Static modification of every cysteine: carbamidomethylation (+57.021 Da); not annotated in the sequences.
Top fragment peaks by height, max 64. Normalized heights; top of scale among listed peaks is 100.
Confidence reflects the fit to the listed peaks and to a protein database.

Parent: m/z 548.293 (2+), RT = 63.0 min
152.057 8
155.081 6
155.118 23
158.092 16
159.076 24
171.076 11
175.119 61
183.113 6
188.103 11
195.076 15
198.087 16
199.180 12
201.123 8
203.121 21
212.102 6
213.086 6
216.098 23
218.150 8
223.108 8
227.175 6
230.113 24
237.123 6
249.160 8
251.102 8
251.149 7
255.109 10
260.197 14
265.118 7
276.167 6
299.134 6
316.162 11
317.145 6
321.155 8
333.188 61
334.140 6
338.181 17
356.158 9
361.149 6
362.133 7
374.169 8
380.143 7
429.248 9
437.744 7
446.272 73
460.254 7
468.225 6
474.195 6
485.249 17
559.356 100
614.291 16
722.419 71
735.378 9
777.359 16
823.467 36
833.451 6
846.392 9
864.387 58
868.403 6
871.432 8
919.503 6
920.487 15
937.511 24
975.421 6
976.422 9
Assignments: 175.119 y1 +R, 276.167 y2 +T, 333.188 y3 +G, 446.272 y4 +L, 559.356 y5 +L, 722.419 y6 +Y, 823.467 y7 +T, 937.511 y8 +N, 159.076 b2 +GT, 374.169 b4 +NT, 158.092 y1-NH3, 316.162 y3-NH3, 429.248 y4-NH3, 919.503 y8-H2O, 920.487 y8-NH3, 460.254 y8-H2O 2+, 255.109 b3-H2O, 356.158 b4-H2O, 188.103 TN-CO internal, 198.087 TN-H2O internal, 199.180 LL-CO internal, 216.098 TN internal, 227.175 LL internal, 237.123 TY-CO internal, 265.118 TY internal
Possible identities: {"GTNTYLLGTR": 0.99}
Modifications: none; Chemical formula: C47H78N14O16; Calculated monoisotopic mass: 1094.5720 Da; Cleavages seen: 8 of 9; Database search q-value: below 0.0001; Protein: Metallo-beta-lactamase family protein (SPO2174, Q5LRF5); Measured neutral mass: 1094.571 Da
Further peaks fit a co-eluting peptide: TQSYEFYR [z=2] - 230.113 b2, 317.145 b3, 338.181 y2, 485.249 y3, 614.291 y4, 777.359 y5, 864.387 y6

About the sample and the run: Species in the dataset: Alteromonas macleodii and Ruegeria pomeroyi DSS-3. Sample details: strain: DSS-3; material: cells; medium: glucose + acetate. For digestion, trypsin was used. MS instrument: Orbitrap Fusion.